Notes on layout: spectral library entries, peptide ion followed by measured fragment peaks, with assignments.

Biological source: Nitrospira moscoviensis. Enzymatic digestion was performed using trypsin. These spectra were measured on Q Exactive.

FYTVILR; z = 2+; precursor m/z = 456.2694
68.548	60	?
70.066	227	?
72.081	88	imm(V)
72.287	470	?
75.263	112	?
84.045	65	?
86.097	372	imm(L/I)
92.917	83	?
96.940	67	?
110.071	118	?
120.081	999	imm(F)
124.292	68	?
129.052	85	?
129.102	94	?
130.878	59	?
136.075	615	imm(Y)
153.599	90	?
158.092	70	y1-NH3
169.743	78	?
173.661	70	?
175.119	254	y1
251.457	66	?
283.143	320	a2
301.057	92	?
327.129	60	?
341.401	66	?
381.798	89	?
401.284	138	y3
470.402	141	?
500.350	153	y4
601.404	311	y5
602.396	158	?
836.280	88	?
923.917	80	?
Confidence: 98%

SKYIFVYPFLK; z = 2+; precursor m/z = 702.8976
110.071	108	?
110.981	40	?
111.533	40	?
112.086	44	?
120.081	428	imm(F)
127.086	89	?
129.102	999	y1-H2O
130.086	78	y1-NH3
136.075	158	imm(Y)
147.112	250	y1
153.580	46	?
153.856	45	?
155.081	103	?
155.118	43	?
157.134	58	?
169.615	51	?
171.149	138	?
175.119	67	?
183.149	53	?
200.103	57	?
201.122	53	?
209.038	46	?
212.103	49	?
216.133	304	b2
227.121	56	?
229.117	61	?
233.163	62	?
245.128	201	?
247.141	59	?
249.158	87	?
258.144	61	?
260.195	107	y2
272.170	74	?
276.155	107	?
277.154	62	?
301.011	54	?
301.110	51	?
302.149	46	?
358.209	75	int(PFL)
361.186	93	b3-H2O
379.196	166	b3
390.144	83	?
415.237	48	?
424.220	103	int(YIF)
445.742	45	?
447.169	60	?
447.549	49	?
470.319	72	?
471.748	226	?
504.317	408	y4
574.317	52	?
625.263	46	?
655.314	120	?
667.368	151	?
682.317	93	?
689.339	150	?
795.393	118	?
806.359	96	?
845.425	94	?
908.447	54	?
913.505	97	y7
942.469	124	?
1206.541	86	?
1276.319	54	?
Confidence: 99%